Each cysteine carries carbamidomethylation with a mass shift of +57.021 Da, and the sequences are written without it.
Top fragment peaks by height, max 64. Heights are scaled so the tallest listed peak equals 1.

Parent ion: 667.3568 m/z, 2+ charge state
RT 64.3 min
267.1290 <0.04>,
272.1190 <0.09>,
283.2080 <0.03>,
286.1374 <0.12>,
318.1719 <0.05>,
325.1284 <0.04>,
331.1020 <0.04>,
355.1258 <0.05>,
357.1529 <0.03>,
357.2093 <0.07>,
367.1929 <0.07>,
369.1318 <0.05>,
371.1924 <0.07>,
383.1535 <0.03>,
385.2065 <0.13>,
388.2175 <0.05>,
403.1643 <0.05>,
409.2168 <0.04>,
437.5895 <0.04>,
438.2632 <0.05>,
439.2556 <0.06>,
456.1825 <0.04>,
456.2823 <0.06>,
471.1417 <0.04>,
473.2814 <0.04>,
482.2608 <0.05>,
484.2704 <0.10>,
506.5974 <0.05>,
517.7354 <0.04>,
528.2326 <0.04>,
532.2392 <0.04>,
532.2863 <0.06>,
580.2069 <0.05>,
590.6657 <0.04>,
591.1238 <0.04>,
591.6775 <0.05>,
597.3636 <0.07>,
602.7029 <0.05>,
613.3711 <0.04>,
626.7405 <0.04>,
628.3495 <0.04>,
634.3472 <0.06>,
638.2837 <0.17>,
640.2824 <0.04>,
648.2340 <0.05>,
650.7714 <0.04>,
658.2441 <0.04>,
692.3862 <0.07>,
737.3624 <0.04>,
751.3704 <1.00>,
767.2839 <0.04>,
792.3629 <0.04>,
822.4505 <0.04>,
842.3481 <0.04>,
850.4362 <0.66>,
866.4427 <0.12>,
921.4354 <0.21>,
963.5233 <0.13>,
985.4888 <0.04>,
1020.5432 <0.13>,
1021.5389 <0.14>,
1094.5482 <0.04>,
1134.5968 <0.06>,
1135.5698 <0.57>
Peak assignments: 286.1374 is int(DGL); 371.1924 is b4; 385.2065 is int(VDGL); 409.2168 is y3; 456.2823 is a5; 482.2608 is y8++; 484.2704 is b5; 638.2837 is y5; 751.3704 is y6; 850.4362 is y7; 963.5233 is y8; 1020.5432 is y9; 1021.5389 is y9 isotope; 1135.5698 is y10
Matches: {"VVDGLVINDFSR": "99%"}
Mods: none; Elemental formula: C59H96N16O19; Theoretical neutral mass: 1332.7038 Da; Precursor mass error: -3.5 ppm; Matched intensity: 57%; Bond coverage: 7 of 11; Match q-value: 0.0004; Protein match: Malate dehydrogenase (LOC113046895, A0A6P6JXP0); Location: 316-327; Observed mass: 1332.699 Da; Residues the ladder does not order: N8-D9, F10-R12

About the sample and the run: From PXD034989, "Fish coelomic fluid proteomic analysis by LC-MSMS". For digestion, trypsin was used. The measurements were made on timsTOF Pro.